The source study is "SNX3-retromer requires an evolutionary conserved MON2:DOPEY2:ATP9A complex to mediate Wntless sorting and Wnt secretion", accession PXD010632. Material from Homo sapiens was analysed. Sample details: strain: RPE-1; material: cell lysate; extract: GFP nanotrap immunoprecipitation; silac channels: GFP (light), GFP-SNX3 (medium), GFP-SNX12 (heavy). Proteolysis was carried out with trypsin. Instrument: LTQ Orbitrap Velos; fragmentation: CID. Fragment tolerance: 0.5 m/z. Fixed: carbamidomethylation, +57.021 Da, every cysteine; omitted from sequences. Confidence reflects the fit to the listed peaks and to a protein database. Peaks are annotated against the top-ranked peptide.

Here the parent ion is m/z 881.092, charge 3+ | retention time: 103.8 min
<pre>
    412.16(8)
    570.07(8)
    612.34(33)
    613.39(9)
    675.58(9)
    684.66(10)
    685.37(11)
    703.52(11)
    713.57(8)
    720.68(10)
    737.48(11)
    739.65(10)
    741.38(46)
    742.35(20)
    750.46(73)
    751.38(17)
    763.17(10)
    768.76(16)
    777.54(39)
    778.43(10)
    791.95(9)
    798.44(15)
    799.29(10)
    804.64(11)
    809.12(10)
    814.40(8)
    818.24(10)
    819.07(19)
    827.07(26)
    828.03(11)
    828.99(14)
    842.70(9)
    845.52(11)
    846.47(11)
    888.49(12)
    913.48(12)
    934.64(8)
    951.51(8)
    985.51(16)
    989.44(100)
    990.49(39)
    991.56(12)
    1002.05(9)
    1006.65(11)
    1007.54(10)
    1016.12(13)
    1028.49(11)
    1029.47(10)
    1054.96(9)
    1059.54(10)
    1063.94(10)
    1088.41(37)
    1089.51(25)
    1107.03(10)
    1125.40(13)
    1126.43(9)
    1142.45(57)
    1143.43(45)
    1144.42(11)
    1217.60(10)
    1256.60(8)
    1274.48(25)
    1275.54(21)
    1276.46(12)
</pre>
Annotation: y3 412.16 | y5 612.34 | y6 741.38 | y7 888.49 | y8 989.44 | y9 1088.41 | y10 1217.60 | y13(2+) 750.46 | b6 685.37 | b7 798.44 | b8 913.48 | b9 1028.49 | b10 1142.45 | b14(2+) 777.54 | b15(2+) 827.07 | y5+i 613.39 | y6+i 742.35 | y8+i 990.49 | y9+i 1089.51 | b10+i 1143.43
Peptide call: VLHYGDLDDNPQGEVTFESLQEK[Label:13C(6)15N(2)]
Conf.: very high
Modifications: a heavy SILAC label on K23
Molecular formula: C109[13C]6H173N27[15N]2O42
Monoisotopic mass: 2640.2435 Da
Cleavages seen: 12 of 22
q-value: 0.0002
Protein match: Engulfment and cell motility protein 2 (ELMO2, Q96JJ3)
Position in protein: 578-600
Species: Homo sapiens
Precursor neutral mass: 2640.254 Da
Residues the ladder does not order: V1-D6, P11-G13, S19-L20, Q21-K23